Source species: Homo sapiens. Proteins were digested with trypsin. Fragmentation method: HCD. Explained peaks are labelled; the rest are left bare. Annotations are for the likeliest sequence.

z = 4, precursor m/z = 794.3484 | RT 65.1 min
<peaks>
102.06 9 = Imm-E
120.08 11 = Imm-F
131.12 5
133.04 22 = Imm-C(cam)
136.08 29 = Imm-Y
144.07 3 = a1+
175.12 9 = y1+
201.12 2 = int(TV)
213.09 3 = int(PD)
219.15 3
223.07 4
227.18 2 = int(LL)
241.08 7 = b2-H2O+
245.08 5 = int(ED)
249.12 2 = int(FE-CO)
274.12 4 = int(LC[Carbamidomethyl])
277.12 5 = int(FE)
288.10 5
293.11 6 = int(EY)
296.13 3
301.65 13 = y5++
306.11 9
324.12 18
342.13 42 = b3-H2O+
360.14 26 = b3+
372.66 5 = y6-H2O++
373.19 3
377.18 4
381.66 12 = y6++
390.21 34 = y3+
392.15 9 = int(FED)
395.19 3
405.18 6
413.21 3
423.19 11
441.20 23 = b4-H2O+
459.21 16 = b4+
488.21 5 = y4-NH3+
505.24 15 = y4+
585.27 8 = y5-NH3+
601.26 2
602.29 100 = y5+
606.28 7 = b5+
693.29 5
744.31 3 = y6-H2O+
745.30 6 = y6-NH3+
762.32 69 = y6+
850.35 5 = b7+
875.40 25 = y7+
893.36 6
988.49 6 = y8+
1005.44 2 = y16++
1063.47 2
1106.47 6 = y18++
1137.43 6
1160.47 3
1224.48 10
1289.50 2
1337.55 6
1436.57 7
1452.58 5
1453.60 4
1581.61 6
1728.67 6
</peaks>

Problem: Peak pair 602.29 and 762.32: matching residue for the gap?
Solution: For a gap of 160.03, the match is cysteine (C) with carbamidomethylation, with residue mass 160.03.

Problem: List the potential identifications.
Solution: [Acetyl]-ESTVFEDLSDEAERDEYELLC[Carbamidomethyl]PDNTR
Probability: 0.99

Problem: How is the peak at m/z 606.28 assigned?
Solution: m/z 606.28: b5+, the first 5 residues (ESTVF), charge 1+.